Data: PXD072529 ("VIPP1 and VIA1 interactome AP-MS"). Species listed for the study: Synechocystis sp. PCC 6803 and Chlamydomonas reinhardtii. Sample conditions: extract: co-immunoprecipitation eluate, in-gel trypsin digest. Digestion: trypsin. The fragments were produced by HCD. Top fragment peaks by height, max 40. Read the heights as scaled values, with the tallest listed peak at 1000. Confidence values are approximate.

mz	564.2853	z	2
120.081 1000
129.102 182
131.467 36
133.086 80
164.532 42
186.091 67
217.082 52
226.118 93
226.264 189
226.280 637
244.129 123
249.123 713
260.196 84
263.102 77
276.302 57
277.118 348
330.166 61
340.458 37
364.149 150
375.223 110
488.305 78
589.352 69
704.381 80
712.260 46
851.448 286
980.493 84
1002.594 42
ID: FEFDTIDKL [almost certain, 99%]
PTMs: none
Chemical formula: C53H78N10O17
Monoisotopic mass: 1126.5546 Da
Precursor mass error: +1.2 ppm
Matched intensity: 69%
Bonds covered: 7 of 8
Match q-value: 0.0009
From protein: Ribulose bisphosphate carboxylase large chain (rbcL, P00877)
Species: Chlamydomonas reinhardtii
Precursor neutral mass: 1126.556 Da
Ions assigned: 120.081 (imm(F)), 249.123 (a(2)), 277.118 (b(2)), 851.448 (y(7)), 364.149 (internal FDT), 244.129 (internal DK), 375.223 (y(3)), 980.493 (y(8)), 260.196 (y(2)), 704.381 (y(6)), 488.305 (y(4)), 263.102 (internal FD), 589.352 (y(5)), 330.166 (internal DTI), 217.082 (internal DT)